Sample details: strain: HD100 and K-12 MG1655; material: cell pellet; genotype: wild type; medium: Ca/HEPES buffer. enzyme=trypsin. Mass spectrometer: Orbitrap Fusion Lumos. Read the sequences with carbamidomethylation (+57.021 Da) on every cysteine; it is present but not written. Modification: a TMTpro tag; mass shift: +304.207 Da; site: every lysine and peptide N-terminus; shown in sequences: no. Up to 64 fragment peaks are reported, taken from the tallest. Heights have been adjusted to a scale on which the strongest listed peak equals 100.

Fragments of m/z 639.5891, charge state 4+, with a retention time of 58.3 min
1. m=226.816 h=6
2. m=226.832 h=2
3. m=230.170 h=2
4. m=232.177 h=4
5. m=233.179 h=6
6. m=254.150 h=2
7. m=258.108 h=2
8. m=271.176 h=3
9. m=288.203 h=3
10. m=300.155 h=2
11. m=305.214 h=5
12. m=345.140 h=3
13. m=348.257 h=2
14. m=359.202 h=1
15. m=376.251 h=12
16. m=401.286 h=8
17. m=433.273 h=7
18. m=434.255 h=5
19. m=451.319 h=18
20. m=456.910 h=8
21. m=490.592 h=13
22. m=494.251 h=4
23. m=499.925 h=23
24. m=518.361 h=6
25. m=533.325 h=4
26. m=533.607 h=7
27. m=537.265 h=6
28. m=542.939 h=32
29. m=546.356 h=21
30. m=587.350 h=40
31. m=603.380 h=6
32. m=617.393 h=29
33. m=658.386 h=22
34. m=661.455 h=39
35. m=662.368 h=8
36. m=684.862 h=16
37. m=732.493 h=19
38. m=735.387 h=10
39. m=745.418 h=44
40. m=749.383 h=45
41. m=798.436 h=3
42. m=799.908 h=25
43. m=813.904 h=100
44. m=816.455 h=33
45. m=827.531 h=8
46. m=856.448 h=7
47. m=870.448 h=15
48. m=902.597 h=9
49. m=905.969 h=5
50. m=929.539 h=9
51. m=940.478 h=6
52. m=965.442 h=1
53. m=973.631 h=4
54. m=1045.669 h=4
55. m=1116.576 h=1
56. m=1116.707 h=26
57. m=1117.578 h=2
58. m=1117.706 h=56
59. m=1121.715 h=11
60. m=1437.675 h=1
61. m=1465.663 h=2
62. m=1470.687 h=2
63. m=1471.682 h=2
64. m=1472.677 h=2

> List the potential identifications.
EVEHLRGENEELASAGEIIR, 0.99

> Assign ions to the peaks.
288.203 y2 +IR, 401.286 y3 +I, 587.350 y5 +GE, 658.386 y6 +A, 745.418 y7 +S, 816.455 y8 +A, 929.539 y9 +L, 434.255 b1 +E, 533.325 b2 +V, 662.368 b3 +E, 684.862 b9++, 456.910 b9+++, 749.383 b10++ +E, 499.925 b10+++, 813.904 b11++ +E, 542.939 b11+++, 870.448 b12++ +L, 905.969 b13++ +A, 271.176 y2-NH3, 940.478 b14-H2O++, 258.108 int AGE, 300.155 int GEI, 345.140 int SAGE, 305.214 tag ion
Probable second peptide in the scan: AGIAPIK, charge 2, m/z 639.42; its peaks: 433.273 b2, 451.319 y1, 546.356 b3, 617.393 b4, 661.455 y3, 732.493 y4, 827.531 b6, 902.597 y6